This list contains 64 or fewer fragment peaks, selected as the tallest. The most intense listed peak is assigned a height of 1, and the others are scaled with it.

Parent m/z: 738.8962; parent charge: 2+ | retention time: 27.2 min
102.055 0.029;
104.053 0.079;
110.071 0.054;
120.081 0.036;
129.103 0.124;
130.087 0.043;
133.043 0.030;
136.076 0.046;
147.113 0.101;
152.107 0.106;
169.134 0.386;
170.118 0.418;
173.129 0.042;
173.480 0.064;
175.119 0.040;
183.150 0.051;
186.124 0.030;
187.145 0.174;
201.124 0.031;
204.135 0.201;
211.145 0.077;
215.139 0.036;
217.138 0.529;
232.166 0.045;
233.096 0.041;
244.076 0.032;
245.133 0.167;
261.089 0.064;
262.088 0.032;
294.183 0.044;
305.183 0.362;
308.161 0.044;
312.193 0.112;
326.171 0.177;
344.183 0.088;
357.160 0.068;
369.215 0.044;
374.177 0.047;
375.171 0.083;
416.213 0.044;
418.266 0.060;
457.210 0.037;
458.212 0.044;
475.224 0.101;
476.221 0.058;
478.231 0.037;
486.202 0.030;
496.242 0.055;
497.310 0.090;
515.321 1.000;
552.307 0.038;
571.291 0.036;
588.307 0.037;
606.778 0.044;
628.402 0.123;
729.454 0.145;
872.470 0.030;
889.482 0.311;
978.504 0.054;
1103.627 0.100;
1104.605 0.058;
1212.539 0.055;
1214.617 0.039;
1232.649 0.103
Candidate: IMEK(hib)C(cam)TLPLTGK, fairly confident
Chemical formula: C64H113N15O20S2
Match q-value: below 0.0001
Source protein: Succinyl-CoA:3-ketoacid coenzyme A transferase 1, mitochondrial (Oxct1, Q9D0K2)
Location: 452-463
Observed mass: 1475.778 Da
Interpreted peaks: 147.113 -> y1, 204.135 -> y2, 305.183 -> y3, 418.266 -> y4, 515.321 -> y5, 628.402 -> y6, 729.454 -> y7, 889.482 -> y8, 1103.627 -> y9, 552.307 -> y9 2+, 1232.649 -> y10, 245.133 -> b2, 374.177 -> b3, 588.307 -> b4, 129.103 -> y1-H2O, 130.087 -> y1-NH3, 186.124 -> y2-H2O, 497.310 -> y5-H2O, 217.138 -> a2, 183.150 -> int(LP-CO), 187.145 -> int(TL-CO), 211.145 -> int(LP), 215.139 -> int(TL), 233.096 -> int(ME-CO), 244.076 -> int(C(cam)T-H2O), 261.089 -> int(ME), 262.088 -> int(C(cam)T), 294.183 -> int(TLP-H2O), 312.193 -> int(TLP), 326.171 -> int(EK(hib)-H2O), 344.183 -> int(EK(hib)), 369.215 -> int(PLTG), 375.171 -> int(K(hib)C(cam)), 457.210 -> int(MEK(hib)-H2O), 458.212 -> int(K(hib)C(cam)T-H2O), 475.224 -> int(MEK(hib)), 476.221 -> int(K(hib)C(cam)T), 102.055 -> E immonium, 104.053 -> M immonium, 133.043 -> C(cam) immonium

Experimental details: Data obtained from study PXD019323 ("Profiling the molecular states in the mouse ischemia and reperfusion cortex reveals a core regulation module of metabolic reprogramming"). The biological material was derived from Mus musculus. Brain tissue lysed in 8 M urea, reduced, alkylated, trypsin digested; lactylpeptides enriched with pan anti-lactyllysine antibody beads; nanoLC (EASY-nLC 1000, 15 cm C18) on Q Exactive Plus, DDA top 12. Enzyme: trypsin. How were the spectra acquired? On Q Exactive Plus, using HCD.